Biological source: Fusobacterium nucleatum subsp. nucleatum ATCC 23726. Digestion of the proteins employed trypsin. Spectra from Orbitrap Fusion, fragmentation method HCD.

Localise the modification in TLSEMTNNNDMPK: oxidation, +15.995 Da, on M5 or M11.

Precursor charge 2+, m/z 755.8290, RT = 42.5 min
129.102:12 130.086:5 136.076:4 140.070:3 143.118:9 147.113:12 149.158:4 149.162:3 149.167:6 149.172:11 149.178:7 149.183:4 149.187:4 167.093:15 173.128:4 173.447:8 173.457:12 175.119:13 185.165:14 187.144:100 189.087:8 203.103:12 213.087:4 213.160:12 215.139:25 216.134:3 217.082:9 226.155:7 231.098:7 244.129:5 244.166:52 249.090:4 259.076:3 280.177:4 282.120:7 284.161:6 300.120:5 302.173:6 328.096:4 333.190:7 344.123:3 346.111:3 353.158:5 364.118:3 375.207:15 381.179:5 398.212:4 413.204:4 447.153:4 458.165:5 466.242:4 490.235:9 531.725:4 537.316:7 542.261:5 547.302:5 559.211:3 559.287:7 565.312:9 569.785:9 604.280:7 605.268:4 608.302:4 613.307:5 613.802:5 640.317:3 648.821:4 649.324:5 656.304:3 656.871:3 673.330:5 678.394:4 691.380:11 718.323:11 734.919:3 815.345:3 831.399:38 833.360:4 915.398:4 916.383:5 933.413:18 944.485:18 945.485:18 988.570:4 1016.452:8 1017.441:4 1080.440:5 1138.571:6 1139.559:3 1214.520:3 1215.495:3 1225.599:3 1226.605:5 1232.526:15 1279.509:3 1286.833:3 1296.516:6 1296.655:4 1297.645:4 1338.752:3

M5, not M11, is consistent with y3 at 375.207, y6 at 718.323 and y8 at 933.413. Site = M5; peptide = TLSEM[+15.9949]TNNNDMPK.

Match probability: 0.99
Assignments: y1-H2O (129.102), y1-NH3 (130.086), y1 (147.113), a2 (187.144), b2 (215.139), y2-H2O (226.155), y2 (244.166), b3-H2O (284.161), b3 (302.173), int NND (344.123), int SEM[+15.9949]-H2O (346.111), int SEM[+15.9949] (364.118), y3 (375.207), b4-H2O (413.204), int NNND (458.165), y4 (490.235), y9-H2O^2 (531.725), y5 (604.280), y6 (718.323), y7-NH3 (815.345), y8-H2O (915.398), y8-NH3 (916.383), y8 (933.413), y9-CH4SO (1016.452), y9 (1080.440), y11-CH4SO (1232.526), y11-NH3 (1279.509), y11 (1296.516)